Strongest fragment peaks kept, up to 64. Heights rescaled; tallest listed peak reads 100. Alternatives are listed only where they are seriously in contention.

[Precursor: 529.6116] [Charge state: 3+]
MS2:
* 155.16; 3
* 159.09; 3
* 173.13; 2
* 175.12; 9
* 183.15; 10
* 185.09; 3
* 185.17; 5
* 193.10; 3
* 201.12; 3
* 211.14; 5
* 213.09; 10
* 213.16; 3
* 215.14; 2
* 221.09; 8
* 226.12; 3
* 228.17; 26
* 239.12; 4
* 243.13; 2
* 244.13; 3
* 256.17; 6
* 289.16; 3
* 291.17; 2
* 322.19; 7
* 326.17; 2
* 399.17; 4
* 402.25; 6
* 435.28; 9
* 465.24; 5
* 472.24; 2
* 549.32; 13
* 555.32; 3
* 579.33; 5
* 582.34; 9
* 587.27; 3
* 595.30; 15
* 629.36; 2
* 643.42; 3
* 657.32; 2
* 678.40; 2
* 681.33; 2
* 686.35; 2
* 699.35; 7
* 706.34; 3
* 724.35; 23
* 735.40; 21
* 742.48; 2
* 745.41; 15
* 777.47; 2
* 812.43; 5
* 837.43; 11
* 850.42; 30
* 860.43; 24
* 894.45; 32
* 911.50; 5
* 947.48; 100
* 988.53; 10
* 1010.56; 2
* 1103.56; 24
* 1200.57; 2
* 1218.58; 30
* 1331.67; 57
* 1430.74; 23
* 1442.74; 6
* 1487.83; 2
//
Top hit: [Carbamidomethyl]-VVLDDKDYFLFR [likely]
Precursor neutral mass: 1585.813 Da
Peak identities:
y1 175.12
a2 228.17
b2 256.17
y2 322.19
y3 435.28
internal LDDK 472.24
y4 582.34
y5 745.41
y6 860.43
y7 988.53
y8 1103.56
y9-H2O 1200.57
y9 1218.58
y10 1331.67
y11 1430.74

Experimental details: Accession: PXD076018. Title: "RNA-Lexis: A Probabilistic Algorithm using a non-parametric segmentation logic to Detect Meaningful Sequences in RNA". The sample was obtained from Homo sapiens. The protein sample was treated with trypsin for digestion. The experiment used Orbitrap Exploris 480 as its mass spectrometer. Note that fragments of known charge are reported as if singly charged.